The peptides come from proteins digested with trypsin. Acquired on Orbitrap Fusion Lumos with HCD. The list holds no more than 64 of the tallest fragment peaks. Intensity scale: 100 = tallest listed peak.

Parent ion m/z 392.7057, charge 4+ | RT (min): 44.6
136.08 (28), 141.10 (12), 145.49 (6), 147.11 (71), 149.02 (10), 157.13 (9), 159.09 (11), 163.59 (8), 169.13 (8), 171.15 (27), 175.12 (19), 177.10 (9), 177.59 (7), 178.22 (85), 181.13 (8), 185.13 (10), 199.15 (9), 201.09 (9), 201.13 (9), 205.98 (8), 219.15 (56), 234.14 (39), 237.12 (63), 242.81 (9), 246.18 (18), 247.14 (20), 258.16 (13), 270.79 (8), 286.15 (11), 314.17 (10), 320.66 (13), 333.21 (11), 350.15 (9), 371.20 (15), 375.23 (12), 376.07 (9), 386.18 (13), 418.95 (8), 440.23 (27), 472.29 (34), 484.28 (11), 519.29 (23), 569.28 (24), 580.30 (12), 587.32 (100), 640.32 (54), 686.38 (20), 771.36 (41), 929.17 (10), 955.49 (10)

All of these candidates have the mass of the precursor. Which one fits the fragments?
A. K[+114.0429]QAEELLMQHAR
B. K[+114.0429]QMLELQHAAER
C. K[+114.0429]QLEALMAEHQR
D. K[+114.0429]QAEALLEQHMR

The answer is K[+114.0429]QLEALMAEHQR, option C. Matching the b and y ions to the spectrum gives 2 for A, 2 for B, 10 for C and 2 for D.

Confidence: 99%
Assigned peaks:
- y1, 175.12
- b2-H2O(2+), 177.10
- b2-NH3(2+), 177.59
- y2-NH3, 286.15
- y5(2+), 320.66
- b2, 371.20
- y6(2+), 386.18
- y3, 440.23
- b3, 484.28
- y4, 569.28
- y5, 640.32
- y6, 771.36
- y8, 955.49